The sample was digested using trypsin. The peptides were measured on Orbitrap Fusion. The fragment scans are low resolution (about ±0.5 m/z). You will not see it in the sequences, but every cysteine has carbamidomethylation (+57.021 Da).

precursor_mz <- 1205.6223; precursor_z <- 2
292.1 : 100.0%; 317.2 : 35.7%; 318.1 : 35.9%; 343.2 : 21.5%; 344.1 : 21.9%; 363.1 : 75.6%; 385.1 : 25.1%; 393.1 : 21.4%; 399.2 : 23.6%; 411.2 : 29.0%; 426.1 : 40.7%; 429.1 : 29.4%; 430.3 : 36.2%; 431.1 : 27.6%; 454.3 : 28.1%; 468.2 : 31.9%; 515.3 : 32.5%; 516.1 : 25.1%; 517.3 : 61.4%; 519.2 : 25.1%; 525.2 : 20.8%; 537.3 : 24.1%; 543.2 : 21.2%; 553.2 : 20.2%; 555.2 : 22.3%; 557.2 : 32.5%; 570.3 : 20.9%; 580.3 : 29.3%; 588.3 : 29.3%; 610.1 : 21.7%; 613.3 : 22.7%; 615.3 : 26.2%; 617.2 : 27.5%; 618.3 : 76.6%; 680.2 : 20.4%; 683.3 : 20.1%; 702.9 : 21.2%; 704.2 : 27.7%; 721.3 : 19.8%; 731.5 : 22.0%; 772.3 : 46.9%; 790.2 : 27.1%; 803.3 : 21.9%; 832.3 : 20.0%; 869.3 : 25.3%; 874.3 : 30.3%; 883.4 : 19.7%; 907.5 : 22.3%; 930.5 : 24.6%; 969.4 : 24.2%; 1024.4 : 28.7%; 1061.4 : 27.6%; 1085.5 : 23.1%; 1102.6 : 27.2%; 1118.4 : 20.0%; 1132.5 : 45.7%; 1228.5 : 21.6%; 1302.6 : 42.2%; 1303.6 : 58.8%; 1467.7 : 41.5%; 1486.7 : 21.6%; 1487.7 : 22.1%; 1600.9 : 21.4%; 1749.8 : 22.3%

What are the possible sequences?
YQALGEMMALGLDNATLTSLGIK
Assignment confidence: secure, 99%

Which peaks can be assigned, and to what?
317.2: y3; 430.3: y4; 517.3: y5; 618.3: y6; 731.5: y7; 832.3: y8; 1132.5: y11; 1302.6: y13; 1486.7: y15; 1024.4: y20 2+; 292.1: b2; 363.1: b3; 1600.9: y16-NH3; 930.5: y18-H2O 2+; 515.3: b5-H2O; 1487.7: y15 isotope

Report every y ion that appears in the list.
y3, y4, y5, y6, y7, y8, y11, y13, y15 and y20.

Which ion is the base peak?
The annotation at m/z 292.1 is b2, which stands for the first 2 residues (YQ), charge 1+.

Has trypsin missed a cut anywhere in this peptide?
No missed cleavages.

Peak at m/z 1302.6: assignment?
The peak at m/z 1302.6 is assigned to y13, which represents the last 13 residues (GLDNATLTSLGIK), charge 1+.